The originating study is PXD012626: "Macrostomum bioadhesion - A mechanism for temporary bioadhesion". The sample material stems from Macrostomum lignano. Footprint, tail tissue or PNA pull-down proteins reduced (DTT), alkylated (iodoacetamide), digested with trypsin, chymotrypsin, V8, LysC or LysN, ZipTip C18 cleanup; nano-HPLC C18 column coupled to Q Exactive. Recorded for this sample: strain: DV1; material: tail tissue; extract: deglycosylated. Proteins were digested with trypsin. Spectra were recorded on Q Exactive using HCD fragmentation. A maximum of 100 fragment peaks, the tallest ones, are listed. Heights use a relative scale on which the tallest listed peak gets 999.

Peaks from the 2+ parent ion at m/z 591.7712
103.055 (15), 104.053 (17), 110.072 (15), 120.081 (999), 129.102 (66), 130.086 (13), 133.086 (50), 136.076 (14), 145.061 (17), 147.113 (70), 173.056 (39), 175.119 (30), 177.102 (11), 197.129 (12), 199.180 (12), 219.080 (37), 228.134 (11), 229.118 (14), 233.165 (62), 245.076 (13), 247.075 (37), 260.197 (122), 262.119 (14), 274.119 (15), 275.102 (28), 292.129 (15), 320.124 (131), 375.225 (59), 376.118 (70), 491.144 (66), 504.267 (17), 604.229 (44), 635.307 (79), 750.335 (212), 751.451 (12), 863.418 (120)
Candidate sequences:
  DGFIDMEDLK	confident
Mass error: +0.3 ppm
Bonds covered: 8 of 9
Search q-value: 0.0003
Residues the ladder does not order: D1-G2
Annotated peaks: 104.053: Imm-M | 120.081: Imm-F | 129.102: y1-H2O | 130.086: y1-NH3 | 145.061: a2 | 147.113: y1 | 173.056: b2 | 219.080: int. DM-CO | 229.118: int. ID | 245.076: int. ED | 247.075: int. DM | 260.197: y2 | 292.129: a3 | 320.124: b3 | 375.225: y3 | 376.118: int. DME | 491.144: int. DMED | 504.267: y4 | 635.307: y5 | 750.335: y6 | 863.418: y7